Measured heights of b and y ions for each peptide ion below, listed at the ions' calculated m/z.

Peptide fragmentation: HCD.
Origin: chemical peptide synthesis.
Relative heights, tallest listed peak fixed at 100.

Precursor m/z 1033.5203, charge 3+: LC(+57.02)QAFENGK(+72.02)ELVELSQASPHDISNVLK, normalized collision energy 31
[1022.563, 100] [y9]
[1109.595, 67] [y10]
[1461.704, 66] [b12]
[1240.137, 51] [y22++]
[990.026, 34] [y18++]
[147.113, 30] [y1]
[920.393, 30] [b8]
[463.259, 27] [y8++]
[511.785, 25] [y9++]
[1637.849, 25] [y15]
[868.963, 24] [y16++]
[1180.632, 23] [y11]
[1175.616, 22] [y21++]
[1118.595, 21] [y20++]
[560.340, 16] [y5]
[754.907, 15] [y14++]
[359.265, 15] [y3]
[1313.672, 12] [y23++]
[1308.691, 10] [y12]
[1395.723, 10] [y13]
[698.365, 9] [y13++]
[1090.084, 9] [y19++]
[590.820, 8] [y11++]
[673.424, 5] [y6]
[819.428, 4] [y15++]
[795.877, 3] [b13++]
[473.218, 3] [b4]

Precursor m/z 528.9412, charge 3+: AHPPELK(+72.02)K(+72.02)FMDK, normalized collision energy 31
[740.365, 100] [y5]
[147.113, 76] [y1]
[540.249, 53] [y4]
[209.103, 51] [b2]
[393.180, 50] [y3]
[688.860, 49] [y10++]
[532.251, 40] [b5]
[645.336, 39] [b6]
[262.140, 22] [y2]
[940.481, 15] [y6]
[640.334, 11] [y9++]
[470.744, 11] [y6++]
[523.287, 10] [b8++]
[1053.565, 9] [y7]
[845.452, 8] [b7]
[370.686, 7] [y5++]
[202.108, 3] [b4++]
[527.286, 3] [y7++]
[266.629, 3] [b5++]
[1192.636, 3] [b9]
[270.628, 2] [y4++]
[1045.568, 2] [b8]
[1279.660, 2] [y9]
[423.229, 1] [b7++]

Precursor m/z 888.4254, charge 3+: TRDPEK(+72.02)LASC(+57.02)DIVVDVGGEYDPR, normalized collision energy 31
[272.172, 100] [y2]
[793.348, 57] [y7]
[175.119, 24] [y1]
[550.262, 23] [y4]
[1007.443, 19] [y9]
[892.416, 19] [y8]
[599.278, 14] [b5]
[373.183, 13] [b3]
[799.394, 11] [b6]
[679.305, 11] [y5]
[983.516, 10] [b8]
[340.156, 9] [y5++]
[736.326, 7] [y6]
[1070.548, 7] [b9]
[492.261, 6] [b8++]
[912.479, 6] [b7]
[1345.605, 5] [b11]
[1205.580, 4] [y11]
[1106.511, 3] [y10]
[387.199, 3] [y3]
[1097.520, 3] [y19++]
[194.103, 1] [y3++]
[717.349, 1] [y13++]
[1139.039, 1] [b20++]
[258.156, 1] [b2]

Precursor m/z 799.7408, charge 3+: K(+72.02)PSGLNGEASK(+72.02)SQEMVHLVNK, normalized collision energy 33
[1184.609, 100] [y10]
[610.367, 88] [y5]
[261.156, 84] [y2]
[1013.490, 58] [b10]
[926.458, 55] [b9]
[969.519, 54] [y8]
[360.224, 49] [y3]
[840.476, 49] [y7]
[473.308, 46] [y4]
[855.421, 43] [b8]
[147.113, 42] [y1]
[298.176, 40] [b2]
[709.436, 35] [y6]
[1097.577, 34] [y9]
[385.208, 33] [b3]
[669.357, 31] [b6]
[555.314, 31] [b5]
[1099.050, 27] [y20++]
[779.373, 22] [b14++]
[962.957, 22] [b17++]
[1471.757, 19] [y12]
[1050.523, 19] [y19++]
[1384.725, 16] [y11]
[1213.606, 14] [b11]
[442.230, 14] [b4]
[592.808, 13] [y10++]
[726.378, 12] [b7]
[305.687, 12] [y5++]
[1007.007, 11] [y18++]
[921.954, 10] [y16++]
[736.382, 10] [y12++]
[1542.794, 10] [y13]
[692.866, 9] [y11++]
[1019.499, 7] [b18++]
[864.933, 7] [y15++]
[650.823, 7] [b12++]
[420.742, 6] [y7++]
[1300.638, 6] [b12]
[428.214, 5] [b8++]
[363.693, 5] [b7++]
[771.901, 4] [y13++]
[1126.055, 4] [b20++]
[1787.848, 4] [b16]
[894.428, 4] [b16++]
[549.292, 4] [y9++]
[1428.697, 4] [b13]
[1557.739, 3] [b14]
[607.307, 3] [b11++]
[355.221, 3] [y6++]
[1688.780, 3] [b15]
[463.733, 3] [b9++]
[485.263, 3] [y8++]
[131.081, 2] [y2++]

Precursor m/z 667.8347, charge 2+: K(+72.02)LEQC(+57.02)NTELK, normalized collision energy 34
[314.207, 100] [b2]
[443.250, 81] [b3]
[147.113, 78] [y1]
[260.197, 61] [y2]
[604.330, 35] [y5]
[490.287, 31] [y4]
[389.239, 18] [y3]
[571.309, 9] [b4]

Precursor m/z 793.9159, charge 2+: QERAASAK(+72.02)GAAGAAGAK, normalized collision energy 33
[218.150, 100] [y2]
[1042.528, 87] [b10]
[521.767, 75] [b10++]
[545.304, 62] [y7]
[147.113, 57] [y1]
[616.341, 49] [y8]
[474.267, 47] [y6]
[346.208, 37] [y4]
[914.469, 24] [b8]
[258.108, 20] [b2]

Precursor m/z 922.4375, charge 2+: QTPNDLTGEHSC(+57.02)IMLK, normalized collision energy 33
[1175.555, 100] [y10]
[807.884, 100] [y14++]
[1074.507, 73] [y9]
[1614.761, 60] [y14]
[888.443, 51] [y7]
[391.237, 50] [y3]
[260.197, 50] [y2]
[147.113, 48] [y1]
[751.384, 41] [y6]
[1288.639, 40] [y11]
[230.114, 29] [b2]
[664.352, 21] [y5]
[556.236, 21] [b5]
[1403.666, 21] [y12]
[644.823, 12] [y11++]
[858.408, 12] [y15++]
[1517.709, 12] [y13]
[1017.486, 10] [y8]
[504.321, 9] [y4]
[588.281, 9] [y10++]
[727.322, 7] [b13++]
[759.358, 7] [y13++]

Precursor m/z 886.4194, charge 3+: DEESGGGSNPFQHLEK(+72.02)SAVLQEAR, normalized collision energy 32
[245.077, 100] [b2]
[246.156, 84] [y2]
[616.341, 72] [y5]
[175.119, 63] [y1]
[1070.543, 55] [y19++]
[1099.053, 49] [y20++]
[1073.595, 39] [y9]
[715.410, 35] [y6]
[786.447, 34] [y7]
[912.984, 34] [y15++]
[374.119, 33] [b3]
[1142.569, 31] [y21++]
[1013.521, 29] [y17++]
[726.894, 29] [y12++]
[503.257, 28] [y4]
[864.457, 24] [y14++]
[461.151, 19] [b4]
[1202.638, 16] [y10]
[873.479, 14] [y8]
[252.132, 13] [y4++]
[1315.722, 13] [y11]
[1452.781, 12] [y12]
[1207.091, 9] [y22++]
[358.208, 6] [y6++]
[375.199, 6] [y3]
[970.005, 5] [y16++]
[1077.412, 4] [b11]
[518.173, 4] [b5]
[575.194, 4] [b6]
[1021.458, 3] [b19++]
[188.103, 3] [y3++]
[437.243, 2] [y8++]

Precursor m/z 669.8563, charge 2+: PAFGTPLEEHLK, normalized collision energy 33
[865.478, 100] [y7]
[169.097, 80] [b2]
[1170.615, 54] [y10]
[1023.547, 41] [y9]
[1241.652, 25] [y11]
[147.113, 22] [y1]
[397.256, 19] [y3]
[526.298, 15] [y4]
[316.166, 14] [b3]
[966.525, 11] [y8]
[260.197, 10] [y2]
[373.187, 10] [b4]
[433.243, 9] [y7++]
[655.341, 8] [y5]
[768.425, 8] [y6]
[474.235, 8] [b5]
[540.261, 7] [b10++]
[942.457, 5] [b9]
[1079.516, 3] [b10]
[483.766, 2] [y8++]

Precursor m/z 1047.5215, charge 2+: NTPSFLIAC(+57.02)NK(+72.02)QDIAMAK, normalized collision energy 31
[349.190, 100] [y3]
[420.228, 73] [y4]
[218.150, 68] [y2]
[216.098, 46] [b2]
[147.113, 42] [y1]
[773.419, 38] [b7]
[660.335, 38] [b6]
[976.513, 32] [y8]
[533.312, 32] [y5]
[1321.624, 24] [y11]
[313.151, 21] [b3]
[648.339, 21] [y6]
[400.183, 19] [b4]
[776.397, 19] [y7]
[1878.945, 17] [y16]
[847.934, 17] [y14++]
[547.251, 15] [b5]
[844.456, 13] [b8]
[1090.556, 9] [y9]
[723.856, 9] [b12++]
[1004.487, 8] [b9]
[938.950, 6] [b16++]
[1434.708, 1] [y12]

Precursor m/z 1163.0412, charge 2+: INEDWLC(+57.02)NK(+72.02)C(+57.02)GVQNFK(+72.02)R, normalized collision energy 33
[175.119, 100] [y1]
[920.495, 96] [y7]
[764.405, 75] [y5]
[636.346, 47] [y4]
[228.134, 44] [b2]
[375.235, 35] [y2]
[522.303, 31] [y3]
[658.283, 24] [b5]
[771.367, 23] [b6]
[357.177, 21] [b3]
[472.204, 21] [b4]